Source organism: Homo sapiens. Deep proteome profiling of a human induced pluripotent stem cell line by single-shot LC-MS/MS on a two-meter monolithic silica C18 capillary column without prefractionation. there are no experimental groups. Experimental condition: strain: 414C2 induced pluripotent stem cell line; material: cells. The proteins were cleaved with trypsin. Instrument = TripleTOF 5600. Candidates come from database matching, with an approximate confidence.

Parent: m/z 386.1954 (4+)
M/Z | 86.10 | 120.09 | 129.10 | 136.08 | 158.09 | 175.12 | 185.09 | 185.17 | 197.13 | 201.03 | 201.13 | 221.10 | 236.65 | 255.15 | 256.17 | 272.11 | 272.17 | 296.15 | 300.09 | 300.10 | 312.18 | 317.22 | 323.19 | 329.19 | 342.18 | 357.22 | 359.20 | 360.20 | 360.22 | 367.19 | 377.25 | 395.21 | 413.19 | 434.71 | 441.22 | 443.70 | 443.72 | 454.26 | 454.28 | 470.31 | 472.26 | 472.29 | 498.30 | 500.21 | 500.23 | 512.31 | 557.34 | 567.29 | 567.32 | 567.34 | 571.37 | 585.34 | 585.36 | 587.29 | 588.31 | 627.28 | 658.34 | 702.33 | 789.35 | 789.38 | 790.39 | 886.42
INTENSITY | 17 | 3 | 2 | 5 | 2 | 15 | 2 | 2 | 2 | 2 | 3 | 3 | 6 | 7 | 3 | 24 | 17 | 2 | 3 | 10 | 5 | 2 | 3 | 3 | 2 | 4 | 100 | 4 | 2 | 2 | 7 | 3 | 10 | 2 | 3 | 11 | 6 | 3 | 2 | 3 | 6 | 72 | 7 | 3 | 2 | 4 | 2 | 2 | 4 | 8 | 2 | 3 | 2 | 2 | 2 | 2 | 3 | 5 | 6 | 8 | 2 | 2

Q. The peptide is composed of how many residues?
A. Residue count: 13.

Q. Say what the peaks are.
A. y1 +R (175.12), y2 +H (312.18), y3 +E (441.22), y5 +NF (702.33), y6 +S (789.38), y7 +P (886.42), y7++ (443.70), y7+++ (296.15), b4 (498.30), b5 +S (585.34), y1-NH3 (158.09), y7-H2O++ (434.71), b5-H2O (567.32), a3 (357.22), a4 (470.31), a5 (557.34), immonium L/I (86.10)

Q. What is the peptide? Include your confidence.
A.
1) RVEISAPSNFEHR [fairly high, 90%]

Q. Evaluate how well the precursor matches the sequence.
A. The expected m/z is 386.2009, making the error -14.3 ppm.

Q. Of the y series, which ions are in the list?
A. y1, y2, y3, y5, y6 and y7.

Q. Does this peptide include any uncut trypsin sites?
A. Missed cleavages: 1; C-terminal to R1.

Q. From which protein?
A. Serine/threonine-protein kinase PAK 4 (PAK4, O96013), residues 8 to 20.